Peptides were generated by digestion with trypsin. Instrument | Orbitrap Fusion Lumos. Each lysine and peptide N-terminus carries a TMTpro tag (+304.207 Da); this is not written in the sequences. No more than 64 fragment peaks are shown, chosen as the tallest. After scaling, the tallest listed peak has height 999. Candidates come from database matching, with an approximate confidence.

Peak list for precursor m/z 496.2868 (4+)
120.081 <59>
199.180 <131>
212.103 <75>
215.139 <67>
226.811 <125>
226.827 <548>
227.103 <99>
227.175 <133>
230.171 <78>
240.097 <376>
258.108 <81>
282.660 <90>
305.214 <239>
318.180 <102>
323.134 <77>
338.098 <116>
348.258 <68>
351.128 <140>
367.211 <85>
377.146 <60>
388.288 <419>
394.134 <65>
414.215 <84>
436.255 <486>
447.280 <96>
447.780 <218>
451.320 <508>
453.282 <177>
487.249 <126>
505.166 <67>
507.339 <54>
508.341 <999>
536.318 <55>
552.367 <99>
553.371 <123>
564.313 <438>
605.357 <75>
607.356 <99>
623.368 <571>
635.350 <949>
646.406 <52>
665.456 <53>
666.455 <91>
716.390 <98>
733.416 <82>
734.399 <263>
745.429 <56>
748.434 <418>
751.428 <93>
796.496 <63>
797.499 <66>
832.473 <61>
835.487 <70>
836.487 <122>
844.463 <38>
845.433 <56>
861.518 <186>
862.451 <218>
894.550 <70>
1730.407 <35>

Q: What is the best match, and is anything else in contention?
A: {"MQALLLEQQDGK": "90%", "MQALILEQQDGK": "10%"}
Mass alone cannot separate the I and L versions.

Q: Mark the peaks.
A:
m/z 508.341: y2
m/z 635.350: b3
m/z 623.368: y3
m/z 451.320: y1
m/z 436.255: b1
m/z 564.313: b2
m/z 748.434: b4
m/z 240.097: int(EQ-H2O)
m/z 734.399: y4-NH3
m/z 305.214: tag ion
m/z 862.451: y5-NH3
m/z 861.518: b5
m/z 227.175: int(LL)
m/z 199.180: int(LL-CO)
m/z 607.356: a3
m/z 751.428: y4
m/z 367.211: y4-H2O++
m/z 733.416: y4-H2O
m/z 258.108: int(EQ)
m/z 605.357: y3-H2O
m/z 536.318: a2

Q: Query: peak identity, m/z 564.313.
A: The signal at m/z 564.313 corresponds to b2, namely the first 2 residues (MQ), charge 1+.

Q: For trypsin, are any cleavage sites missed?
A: Count: 0.

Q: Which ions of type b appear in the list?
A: b1, b2, b3, b4 and b5.